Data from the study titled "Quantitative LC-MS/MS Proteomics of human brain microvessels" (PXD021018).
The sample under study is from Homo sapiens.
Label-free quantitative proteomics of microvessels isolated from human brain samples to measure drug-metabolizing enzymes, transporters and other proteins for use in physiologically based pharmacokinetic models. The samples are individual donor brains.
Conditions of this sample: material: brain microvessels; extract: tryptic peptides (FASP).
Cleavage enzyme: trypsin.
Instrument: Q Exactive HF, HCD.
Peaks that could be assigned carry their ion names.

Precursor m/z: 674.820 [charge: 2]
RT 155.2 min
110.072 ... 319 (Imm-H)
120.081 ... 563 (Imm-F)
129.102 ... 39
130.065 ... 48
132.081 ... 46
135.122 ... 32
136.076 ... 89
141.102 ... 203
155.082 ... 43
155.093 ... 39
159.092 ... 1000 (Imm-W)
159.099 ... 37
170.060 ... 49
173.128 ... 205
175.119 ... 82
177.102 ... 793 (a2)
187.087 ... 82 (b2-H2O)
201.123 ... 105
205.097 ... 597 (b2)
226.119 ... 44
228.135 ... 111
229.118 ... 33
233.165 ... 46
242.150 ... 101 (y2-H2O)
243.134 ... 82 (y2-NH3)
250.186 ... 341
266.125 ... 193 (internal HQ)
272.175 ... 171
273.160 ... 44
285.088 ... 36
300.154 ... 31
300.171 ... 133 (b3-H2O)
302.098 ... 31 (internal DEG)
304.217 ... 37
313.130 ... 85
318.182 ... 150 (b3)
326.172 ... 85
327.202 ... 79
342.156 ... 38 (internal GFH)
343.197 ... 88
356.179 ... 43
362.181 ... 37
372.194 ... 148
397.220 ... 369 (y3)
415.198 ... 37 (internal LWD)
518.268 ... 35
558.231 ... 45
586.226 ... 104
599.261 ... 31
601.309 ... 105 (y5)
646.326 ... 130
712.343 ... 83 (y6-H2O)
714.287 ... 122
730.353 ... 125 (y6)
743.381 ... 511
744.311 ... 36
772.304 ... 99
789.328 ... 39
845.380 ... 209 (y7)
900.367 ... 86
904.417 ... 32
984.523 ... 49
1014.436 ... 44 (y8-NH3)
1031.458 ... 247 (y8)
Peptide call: GFLWDEGFHQL
Confidence in the match: near certain, 99%
Competing matches: none
Modified residues: none
Explained intensity: 58%
Bond coverage: 6 of 10
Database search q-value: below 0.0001
Protein match: Mannosyl-oligosaccharide glucosidase (MOGS, Q13724)
Taxon: Homo sapiens
Precursor neutral mass: 1347.625 Da